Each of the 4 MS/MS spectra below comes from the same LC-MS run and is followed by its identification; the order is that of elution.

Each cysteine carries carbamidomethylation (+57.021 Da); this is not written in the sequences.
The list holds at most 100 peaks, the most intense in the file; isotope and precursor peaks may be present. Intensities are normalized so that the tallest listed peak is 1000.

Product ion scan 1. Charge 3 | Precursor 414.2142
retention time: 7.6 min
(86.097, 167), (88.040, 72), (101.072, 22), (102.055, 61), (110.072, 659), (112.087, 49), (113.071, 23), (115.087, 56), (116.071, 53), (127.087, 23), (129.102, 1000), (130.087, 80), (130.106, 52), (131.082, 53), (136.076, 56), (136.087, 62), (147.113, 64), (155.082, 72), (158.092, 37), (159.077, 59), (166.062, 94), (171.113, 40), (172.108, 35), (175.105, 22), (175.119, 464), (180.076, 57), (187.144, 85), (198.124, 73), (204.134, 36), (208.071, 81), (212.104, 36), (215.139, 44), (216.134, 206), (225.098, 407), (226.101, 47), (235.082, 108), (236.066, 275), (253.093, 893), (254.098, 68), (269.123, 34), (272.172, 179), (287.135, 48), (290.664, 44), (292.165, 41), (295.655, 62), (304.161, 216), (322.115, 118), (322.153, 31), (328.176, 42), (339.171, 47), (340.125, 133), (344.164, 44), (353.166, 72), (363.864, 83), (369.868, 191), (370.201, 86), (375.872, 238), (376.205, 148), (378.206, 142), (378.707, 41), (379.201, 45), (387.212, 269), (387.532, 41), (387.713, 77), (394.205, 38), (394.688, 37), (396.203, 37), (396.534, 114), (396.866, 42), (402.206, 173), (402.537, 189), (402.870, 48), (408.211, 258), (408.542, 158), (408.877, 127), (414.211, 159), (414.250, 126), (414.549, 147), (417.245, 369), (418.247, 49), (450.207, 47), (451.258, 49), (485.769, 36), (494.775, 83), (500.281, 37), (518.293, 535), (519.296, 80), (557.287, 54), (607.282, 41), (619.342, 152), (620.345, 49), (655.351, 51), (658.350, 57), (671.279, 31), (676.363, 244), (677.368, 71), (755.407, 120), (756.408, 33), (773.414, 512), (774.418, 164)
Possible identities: {"DHSKPGTTLER": "almost certain"}
Peak annotations: 86.097: imm(L/I), 88.040: a1, 102.055: imm(E), 110.072: imm(H), 112.087: imm(R-NH3), 127.087: int PG-CO, 131.082: int GT-CO, 155.082: int PG, 158.092: y1-NH3, 159.077: int GT, 175.119: y1, 187.144: int TL-CO, 198.124: int SK-H2O, 215.139: int TL, 216.134: int SK, 225.098: a2, 226.101: a2 isotope, 235.082: b2-H2O, 253.093: b2, 254.098: b2 isotope, 287.135: y2-NH3, 304.161: y2, 322.115: b3-H2O, 340.125: b3, 353.166: b7-H2O++, 375.872: y10+++, 376.205: y10+++ isotope, 378.206: y7-H2O++, 378.707: y7-H2O++ isotope, 387.212: y7++, 387.713: y7++ isotope, 408.211: p-H2O+++, 408.542: p-H2O+++ isotope, 408.877: p-H2O+++ 2nd isotope, 414.211: p+++, 414.549: p+++ isotope, 417.245: y3, 418.247: y3 isotope, 450.207: b4-H2O, 451.258: y8++, 485.769: y9-H2O++, 494.775: y9++, 500.281: y4-H2O, 518.293: y4, 519.296: y4 isotope, 619.342: y5, 620.345: y5 isotope, 658.350: y6-H2O, 676.363: y6, 677.368: y6 isotope, 755.407: y7-H2O, 756.408: y7-H2O isotope, 773.414: y7, 774.418: y7 isotope

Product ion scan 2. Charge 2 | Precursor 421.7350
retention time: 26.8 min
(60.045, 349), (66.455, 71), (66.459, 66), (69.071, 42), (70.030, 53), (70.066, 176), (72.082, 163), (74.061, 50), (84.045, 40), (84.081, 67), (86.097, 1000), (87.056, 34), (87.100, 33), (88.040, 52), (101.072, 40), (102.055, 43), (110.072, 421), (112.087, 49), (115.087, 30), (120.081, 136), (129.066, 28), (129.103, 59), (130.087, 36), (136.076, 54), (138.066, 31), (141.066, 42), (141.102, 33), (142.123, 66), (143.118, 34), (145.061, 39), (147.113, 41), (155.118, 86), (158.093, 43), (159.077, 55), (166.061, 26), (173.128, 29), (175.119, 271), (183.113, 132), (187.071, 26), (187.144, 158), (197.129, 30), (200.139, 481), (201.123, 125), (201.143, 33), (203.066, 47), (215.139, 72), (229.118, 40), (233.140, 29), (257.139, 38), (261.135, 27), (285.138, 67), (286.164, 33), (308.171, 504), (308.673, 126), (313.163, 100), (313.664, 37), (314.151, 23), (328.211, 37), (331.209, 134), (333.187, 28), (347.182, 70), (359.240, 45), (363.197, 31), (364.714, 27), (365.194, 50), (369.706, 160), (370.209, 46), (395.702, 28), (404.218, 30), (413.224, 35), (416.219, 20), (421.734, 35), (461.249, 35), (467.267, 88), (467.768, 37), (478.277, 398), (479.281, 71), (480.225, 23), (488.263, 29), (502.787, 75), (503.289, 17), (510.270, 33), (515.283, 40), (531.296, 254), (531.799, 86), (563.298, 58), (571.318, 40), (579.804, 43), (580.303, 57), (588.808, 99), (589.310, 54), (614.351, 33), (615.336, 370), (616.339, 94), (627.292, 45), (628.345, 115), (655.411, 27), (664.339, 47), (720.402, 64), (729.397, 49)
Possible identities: {"NIHFGVR": "almost certain"}
Peak annotations: 72.082: imm(V), 86.097: imm(L/I), 87.056: a1, 87.100: imm(L/I) isotope, 110.072: imm(H), 112.087: imm(R-NH3), 120.081: imm(F), 158.093: y1-NH3, 175.119: y1, 200.139: a2, 201.143: a2 isotope, 308.171: y5++, 308.673: y5++ isotope, 331.209: y3, 347.182: b3-H2O, 364.714: y6++, 365.194: b3, 413.224: p-NH3++, 421.734: p++, 461.249: y4-NH3, 478.277: y4, 479.281: y4 isotope, 615.336: y5, 616.339: y5 isotope

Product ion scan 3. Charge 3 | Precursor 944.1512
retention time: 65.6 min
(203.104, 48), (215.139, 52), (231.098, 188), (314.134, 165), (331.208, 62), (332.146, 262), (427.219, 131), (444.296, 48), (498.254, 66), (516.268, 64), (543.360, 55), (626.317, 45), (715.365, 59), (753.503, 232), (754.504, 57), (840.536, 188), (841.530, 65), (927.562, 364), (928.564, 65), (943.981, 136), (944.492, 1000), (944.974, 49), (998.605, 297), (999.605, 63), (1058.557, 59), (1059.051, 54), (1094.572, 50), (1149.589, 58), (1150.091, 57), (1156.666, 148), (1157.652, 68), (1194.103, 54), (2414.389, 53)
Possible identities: {"TETLAQAPLKTEDEM(ox)GTASSPIVLGVR": "highly likely"}
Peak annotations: 203.104: a2, 215.139: int TL, 231.098: b2, 314.134: b3-H2O, 331.208: y3, 332.146: b3, 427.219: b4-H2O, 444.296: y4, 498.254: b5-H2O, 516.268: b5, 543.360: y5, 626.317: b6-H2O, 715.365: b7, 753.503: y7, 754.504: y7 isotope, 840.536: y8, 927.562: y9, 928.564: y9 isotope, 998.605: y10, 999.605: y10 isotope, 1058.557: y20++, 1059.051: y20++ isotope, 1149.589: y22-NH3++, 1150.091: y22-NH3++ isotope, 1156.666: y12, 1194.103: b23++

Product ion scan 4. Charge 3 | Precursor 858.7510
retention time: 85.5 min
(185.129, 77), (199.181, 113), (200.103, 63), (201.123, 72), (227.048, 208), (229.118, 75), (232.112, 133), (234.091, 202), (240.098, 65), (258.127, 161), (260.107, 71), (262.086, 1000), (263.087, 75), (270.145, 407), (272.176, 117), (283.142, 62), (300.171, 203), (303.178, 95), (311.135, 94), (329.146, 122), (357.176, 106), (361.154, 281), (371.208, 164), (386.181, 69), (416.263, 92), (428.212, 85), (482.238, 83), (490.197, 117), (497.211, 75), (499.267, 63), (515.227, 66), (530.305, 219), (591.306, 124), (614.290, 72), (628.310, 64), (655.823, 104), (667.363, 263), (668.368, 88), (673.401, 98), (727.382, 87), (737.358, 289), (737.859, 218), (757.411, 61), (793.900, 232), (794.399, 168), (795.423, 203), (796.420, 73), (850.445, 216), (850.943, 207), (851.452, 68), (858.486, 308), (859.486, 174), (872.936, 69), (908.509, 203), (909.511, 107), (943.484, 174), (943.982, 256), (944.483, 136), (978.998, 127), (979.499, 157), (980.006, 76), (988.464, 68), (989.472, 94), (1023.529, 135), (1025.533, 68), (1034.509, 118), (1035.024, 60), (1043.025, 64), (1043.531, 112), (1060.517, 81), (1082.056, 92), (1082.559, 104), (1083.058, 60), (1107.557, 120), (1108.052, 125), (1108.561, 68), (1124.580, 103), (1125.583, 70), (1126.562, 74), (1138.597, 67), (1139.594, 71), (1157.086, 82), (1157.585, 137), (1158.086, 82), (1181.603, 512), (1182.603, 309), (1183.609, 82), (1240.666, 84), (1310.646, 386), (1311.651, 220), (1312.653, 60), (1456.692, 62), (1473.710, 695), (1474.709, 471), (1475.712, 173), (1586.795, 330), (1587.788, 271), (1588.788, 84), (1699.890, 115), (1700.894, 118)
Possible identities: {"TCVEQAWLIYEGTDLQHNLQR": "almost certain"}
Peak annotations: 200.103: int QA, 201.123: int VE-CO, 229.118: int VE, 232.112: int CV-CO, 234.091: a2, 260.107: int CV, 262.086: b2, 263.087: b2 isotope, 272.176: int WL-CO, 300.171: int WL, 303.178: y2, 311.135: int EQA-H2O, 329.146: int EQA, 357.176: int VEQ, 361.154: b3, 371.208: int AWL, 386.181: int QAW, 416.263: y3, 428.212: int VEQA, 490.197: b4, 499.267: int QAWL, 515.227: int EQAW, 530.305: y4, 591.306: y10++, 655.823: y11++, 667.363: y5, 668.368: y5 isotope, 737.358: y12++, 737.859: y12++ isotope, 793.900: y13++, 794.399: y13++ isotope, 795.423: y6, 796.420: y6 isotope, 850.445: y14++, 850.943: y14++ isotope, 851.452: y14++ 2nd isotope, 908.509: y7, 909.511: y7 isotope, 943.484: y15++, 943.982: y15++ isotope, 944.483: y15++ 2nd isotope, 978.998: y16++, 979.499: y16++ isotope, 980.006: y16++ 2nd isotope, 988.464: b8, 1023.529: y8, 1034.509: y17-NH3++, 1043.025: y17++, 1043.531: y17++ isotope, 1107.557: y18++, 1108.052: y18++ isotope, 1108.561: y18++ 2nd isotope, 1124.580: y9, 1125.583: y9 isotope, 1157.086: y19++, 1157.585: y19++ isotope, 1158.086: y19++ 2nd isotope, 1181.603: y10, 1182.603: y10 isotope, 1183.609: y10 2nd isotope, 1310.646: y11, 1311.651: y11 isotope, 1312.653: y11 2nd isotope, 1456.692: y12-NH3, 1473.710: y12, 1474.709: y12 isotope, 1475.712: y12 2nd isotope, 1586.795: y13, 1587.788: y13 isotope, 1588.788: y13 2nd isotope, 1699.890: y14, 1700.894: y14 isotope

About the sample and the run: Taxonomy: Myxococcus xanthus DK 1622. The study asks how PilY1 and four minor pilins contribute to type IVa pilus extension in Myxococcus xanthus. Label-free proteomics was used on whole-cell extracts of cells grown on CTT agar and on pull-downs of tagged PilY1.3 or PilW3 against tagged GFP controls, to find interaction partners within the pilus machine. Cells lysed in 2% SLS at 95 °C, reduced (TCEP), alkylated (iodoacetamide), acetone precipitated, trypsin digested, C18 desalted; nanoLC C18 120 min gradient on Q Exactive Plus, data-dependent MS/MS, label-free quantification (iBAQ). Digestion enzyme: trypsin.